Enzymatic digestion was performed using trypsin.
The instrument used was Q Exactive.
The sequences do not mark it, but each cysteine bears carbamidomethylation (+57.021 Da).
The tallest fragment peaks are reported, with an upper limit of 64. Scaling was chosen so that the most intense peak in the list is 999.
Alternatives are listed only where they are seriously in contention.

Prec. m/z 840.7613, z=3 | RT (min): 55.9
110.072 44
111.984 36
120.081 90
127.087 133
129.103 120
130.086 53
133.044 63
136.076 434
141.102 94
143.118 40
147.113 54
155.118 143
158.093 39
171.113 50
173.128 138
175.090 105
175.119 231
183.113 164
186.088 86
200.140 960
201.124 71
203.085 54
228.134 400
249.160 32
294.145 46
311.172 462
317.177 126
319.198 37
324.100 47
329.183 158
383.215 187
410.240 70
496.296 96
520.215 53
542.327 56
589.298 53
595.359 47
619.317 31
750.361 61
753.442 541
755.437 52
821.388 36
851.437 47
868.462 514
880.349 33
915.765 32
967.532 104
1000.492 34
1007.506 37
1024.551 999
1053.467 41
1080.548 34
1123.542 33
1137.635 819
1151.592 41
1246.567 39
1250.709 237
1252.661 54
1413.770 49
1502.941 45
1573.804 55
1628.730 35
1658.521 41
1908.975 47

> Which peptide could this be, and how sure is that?
NITVGQNGYCYILGVDGTVIAHR
Match probability: 99%

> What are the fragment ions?
1024.551: y10
200.140: a2
1137.635: y11
753.442: y7
868.462: y8
311.172: b3-H2O
136.076: immonium Y
228.134: b2
1250.709: y12
175.119: y1
383.215: y3
183.113: internal-TV-H2O
329.183: b3
173.128: internal-TV-CO
967.532: y9
496.296: y4
186.088: internal-GQ
201.124: internal-TV
410.240: b4-H2O
133.044: immonium C(cam)
1573.804: y14
171.113: internal-LG
1413.770: y13
324.100: internal-YC
595.359: y5
851.437: y8-NH3
110.072: immonium H
143.118: internal-LG-CO
158.093: y1-NH3

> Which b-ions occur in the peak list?
b2 and b3.

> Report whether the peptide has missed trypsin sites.
None were missed.

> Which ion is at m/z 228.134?
The signal at m/z 228.134 is annotated b2: the first 2 residues (NI), charge 1+.